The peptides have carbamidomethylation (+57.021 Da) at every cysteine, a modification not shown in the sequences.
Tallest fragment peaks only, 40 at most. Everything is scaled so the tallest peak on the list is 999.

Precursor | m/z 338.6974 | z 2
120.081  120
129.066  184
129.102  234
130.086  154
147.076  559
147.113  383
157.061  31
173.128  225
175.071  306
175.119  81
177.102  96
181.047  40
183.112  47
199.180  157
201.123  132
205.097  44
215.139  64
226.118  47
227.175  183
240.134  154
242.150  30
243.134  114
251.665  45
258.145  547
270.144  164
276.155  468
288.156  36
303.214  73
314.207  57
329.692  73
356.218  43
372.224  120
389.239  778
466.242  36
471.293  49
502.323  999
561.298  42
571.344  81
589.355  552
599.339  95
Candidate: SISISVA
Estimated probability: 80%
Other possibilities: none found
Measured neutral mass: 675.380 Da
Fragment annotation: y3 (276.155), y4 (389.239), y6 (589.355), b2 (201.123), b3 (288.156), y3-H2O (258.145), y6-H2O (571.344), b2-H2O (183.112), b3-H2O (270.144), a2 (173.128), precursor-H2O++ (329.692), internal ISI (314.207)

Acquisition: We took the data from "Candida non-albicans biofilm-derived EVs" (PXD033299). Species: Lodderomyces parapsilosis CDC317. Conditions of this sample: strain: CDC 317 (ATCC MYA-4646); material: biofilm-derived extracellular vesicles; medium: RPMI 1640; time: 48 h biofilm; setting: biofilm in roller bottles, 37 °C. Digest: trypsin. Note that the instrument was Q Exactive.